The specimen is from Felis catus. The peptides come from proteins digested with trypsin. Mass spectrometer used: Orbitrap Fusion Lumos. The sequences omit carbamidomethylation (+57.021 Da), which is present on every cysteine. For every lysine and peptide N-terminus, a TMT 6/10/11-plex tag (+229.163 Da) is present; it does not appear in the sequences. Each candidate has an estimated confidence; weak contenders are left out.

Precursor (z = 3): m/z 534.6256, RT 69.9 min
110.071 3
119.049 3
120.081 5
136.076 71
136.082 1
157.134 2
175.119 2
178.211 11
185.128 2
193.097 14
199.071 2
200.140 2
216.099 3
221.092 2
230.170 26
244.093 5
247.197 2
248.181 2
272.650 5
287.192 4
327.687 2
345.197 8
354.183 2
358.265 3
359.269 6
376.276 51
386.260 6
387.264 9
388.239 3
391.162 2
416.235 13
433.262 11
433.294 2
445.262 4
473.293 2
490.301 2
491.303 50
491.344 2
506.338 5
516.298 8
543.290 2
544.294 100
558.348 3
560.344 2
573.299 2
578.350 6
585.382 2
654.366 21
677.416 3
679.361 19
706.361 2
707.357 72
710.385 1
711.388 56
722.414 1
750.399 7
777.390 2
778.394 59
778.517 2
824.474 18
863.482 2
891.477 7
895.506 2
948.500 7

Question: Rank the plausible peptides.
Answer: DAQYALGYDK
Reliability: 0.99

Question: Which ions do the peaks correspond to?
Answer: y1+ (376.28), y2+ (491.30), y3+ (654.37), y3++ (327.69), y4+ (711.39), y5+ (824.47), y6+ (895.51), b1+ (345.20), b2+ (416.24), b3+ (544.29), b4+ (707.36), b5+ (778.39), b6+ (891.48), b7+ (948.50), y1-H2O+ (358.27), y2-H2O+ (473.29), a2+ (388.24), a3+ (516.30), a4+ (679.36), a5+ (750.40), a6+ (863.48), internal AL-CO (157.13), internal AL (185.13), internal GY-CO (193.10), internal GY (221.09), Imm-Y (136.08), tag ion (230.17)

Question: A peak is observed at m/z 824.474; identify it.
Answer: Ion: y5+. m/z: 824.474. Corresponds to the last 5 residues (LGYDK), charge 1+.